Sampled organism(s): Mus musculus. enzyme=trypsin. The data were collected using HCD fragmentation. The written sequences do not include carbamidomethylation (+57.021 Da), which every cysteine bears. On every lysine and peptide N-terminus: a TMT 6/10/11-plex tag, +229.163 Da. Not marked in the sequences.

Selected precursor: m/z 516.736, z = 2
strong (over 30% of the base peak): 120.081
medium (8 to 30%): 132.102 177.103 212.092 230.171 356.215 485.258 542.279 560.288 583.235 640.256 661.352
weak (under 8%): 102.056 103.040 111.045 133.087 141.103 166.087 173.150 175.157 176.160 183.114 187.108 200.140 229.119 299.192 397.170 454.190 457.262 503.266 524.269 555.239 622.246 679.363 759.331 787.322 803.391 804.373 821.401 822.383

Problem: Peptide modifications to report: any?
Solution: Yes. Mods: phosphorylation on S1.

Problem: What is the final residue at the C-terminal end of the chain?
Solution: L/I, leucine or isoleucine.

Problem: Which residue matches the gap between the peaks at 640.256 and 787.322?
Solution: The match is phenylalanine (F): gap 147.066, residue mass 147.068.

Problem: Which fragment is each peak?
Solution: 132.10 [y1 +L], 397.17 [b1 +S[+79.9663]], 454.19 [b2 +G], 583.24 [b3 +E], 640.26 [b4 +G], 787.32 [b5 +F], 229.12 [y2-NH3], 356.22 [b2-H3PO4], 485.26 [b3-H3PO4], 542.28 [b4-H3PO4], 622.25 [b4-H2O], 803.39 [b6-H3PO4], 555.24 [a3], 759.33 [a5], 102.06 [imm(E)], 120.08 [imm(F)], 230.17 [cleaved tag]

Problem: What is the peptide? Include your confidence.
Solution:
* S[+79.9663]GEGFNL (confidence 0.99)